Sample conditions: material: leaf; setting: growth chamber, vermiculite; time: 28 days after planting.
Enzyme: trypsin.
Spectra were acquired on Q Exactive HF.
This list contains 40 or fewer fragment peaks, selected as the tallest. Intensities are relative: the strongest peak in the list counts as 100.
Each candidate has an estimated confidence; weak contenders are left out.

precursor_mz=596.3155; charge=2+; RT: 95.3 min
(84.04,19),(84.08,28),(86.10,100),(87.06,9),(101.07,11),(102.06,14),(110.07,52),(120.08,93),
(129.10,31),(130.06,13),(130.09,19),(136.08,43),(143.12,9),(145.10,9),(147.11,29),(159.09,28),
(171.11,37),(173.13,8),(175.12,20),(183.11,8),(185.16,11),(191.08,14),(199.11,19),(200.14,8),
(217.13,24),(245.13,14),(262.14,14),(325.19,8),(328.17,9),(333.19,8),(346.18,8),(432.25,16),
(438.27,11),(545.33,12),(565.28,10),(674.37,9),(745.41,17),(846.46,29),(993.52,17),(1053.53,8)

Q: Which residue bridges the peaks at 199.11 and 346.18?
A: The spacing comes out at 147.07. That corresponds to phenylalanine (F), residue mass 147.07.

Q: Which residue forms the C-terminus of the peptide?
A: K, lysine.

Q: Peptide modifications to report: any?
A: No, there is none to report.

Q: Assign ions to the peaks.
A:
| m/z | ion |
|---|---|
| 86.10 | L/I immonium |
| 120.08 | F immonium |
| 171.11 | a_2 |
| 129.10 | y_1-18 |
| 846.46 | y_8 |
| 147.11 | y_1 |
| 84.08 | K-17 immonium |
| 217.13 | int. PF-28 |
| 84.04 | E-18 immonium |
| 199.11 | b_2 |
| 130.09 | y_1-17 |
| 745.41 | y_7 |
| 993.52 | y_9 |
| 432.25 | y_4 |
| 262.14 | y_2 |
| 102.06 | E immonium |
| 245.13 | int. PF |
| 545.33 | y_5 |
| 674.37 | y_6 |
| 328.17 | b_3-18 |
| 346.18 | b_3 |

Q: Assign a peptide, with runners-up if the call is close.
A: TPFTAELGLDK
Confidence: 99%
Other candidates: -

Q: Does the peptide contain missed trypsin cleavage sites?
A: None present.

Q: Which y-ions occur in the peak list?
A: y1, y2, y4, y5, y6, y7, y8 and y9.

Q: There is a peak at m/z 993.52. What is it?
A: m/z: 993.52 | Ion: y_9 | Description: the last 9 residues (FTAELGLDK), charge 1+